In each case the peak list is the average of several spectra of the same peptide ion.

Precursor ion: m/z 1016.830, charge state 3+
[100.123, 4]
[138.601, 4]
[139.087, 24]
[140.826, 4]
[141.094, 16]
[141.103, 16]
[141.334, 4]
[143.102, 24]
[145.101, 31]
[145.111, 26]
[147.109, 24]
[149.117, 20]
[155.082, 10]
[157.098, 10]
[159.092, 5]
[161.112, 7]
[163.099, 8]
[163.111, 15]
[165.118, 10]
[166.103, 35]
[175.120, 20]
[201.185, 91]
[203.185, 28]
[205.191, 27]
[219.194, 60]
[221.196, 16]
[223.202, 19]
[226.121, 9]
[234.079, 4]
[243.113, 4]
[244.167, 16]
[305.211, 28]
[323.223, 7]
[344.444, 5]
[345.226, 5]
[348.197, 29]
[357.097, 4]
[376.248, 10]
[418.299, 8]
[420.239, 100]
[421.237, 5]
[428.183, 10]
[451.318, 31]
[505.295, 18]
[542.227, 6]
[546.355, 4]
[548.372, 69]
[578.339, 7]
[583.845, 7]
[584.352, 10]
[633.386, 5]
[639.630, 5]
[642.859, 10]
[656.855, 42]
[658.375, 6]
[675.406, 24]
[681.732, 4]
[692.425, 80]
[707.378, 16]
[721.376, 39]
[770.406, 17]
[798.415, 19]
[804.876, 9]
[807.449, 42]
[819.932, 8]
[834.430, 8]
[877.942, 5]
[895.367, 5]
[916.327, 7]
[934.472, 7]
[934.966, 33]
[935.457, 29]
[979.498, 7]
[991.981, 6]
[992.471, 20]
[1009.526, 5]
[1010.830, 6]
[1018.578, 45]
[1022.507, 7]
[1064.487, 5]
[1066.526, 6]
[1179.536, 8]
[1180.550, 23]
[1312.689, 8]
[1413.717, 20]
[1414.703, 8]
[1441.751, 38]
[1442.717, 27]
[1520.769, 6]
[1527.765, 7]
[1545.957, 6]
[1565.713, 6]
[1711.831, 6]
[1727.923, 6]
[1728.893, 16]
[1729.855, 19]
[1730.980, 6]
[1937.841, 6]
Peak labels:
y1	451.318
y2	548.372
y4	692.425
y5	807.449
y7	979.498
y8	1066.526
y9	1180.550
b1	420.239
b3	675.406
b9	1312.689
b9²⁺	656.855
b10	1441.751
b10²⁺	721.376
b12²⁺	798.415
b15²⁺	934.966
b16²⁺	991.981
b3-NH3	658.375
b11-H2O	1520.769
precursor-H2O³⁺	1010.830
internal-PAG	226.121
internal-PGASN(+0.98)	428.183
internal-WEEP	542.227
imm(W)	159.092
cleaved tag	305.211
b1 iso1	421.237
b15²⁺ iso1	935.457
Rank 1: (+304.21)-DVRPPAGWEEPGASN(+0.98)NSGDN(+0.98)GSPK(+304.21)
Match confidence: 0.85
Other contenders: (+304.21)-DVRPPAGWEEPGASNN(+0.98)SGDN(+0.98)GSPK(+304.21) (prob. 0.10)
The peaks do not settle the modification site.
Elemental formula: C115[13C]14H198N36[15N]2O47
From protein: ATP-dependent zinc metalloprotease FtsH (ftsH, P0AAI3)
Protein positions: 597-620
Species: Escherichia coli
Order not shown by the fragments: V2-R3, P4-E9, P11-G12, A13-N15, G18-D19, G21-S22

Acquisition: The sample material stems from Escherichia coli. Which fragmentation method? HCD.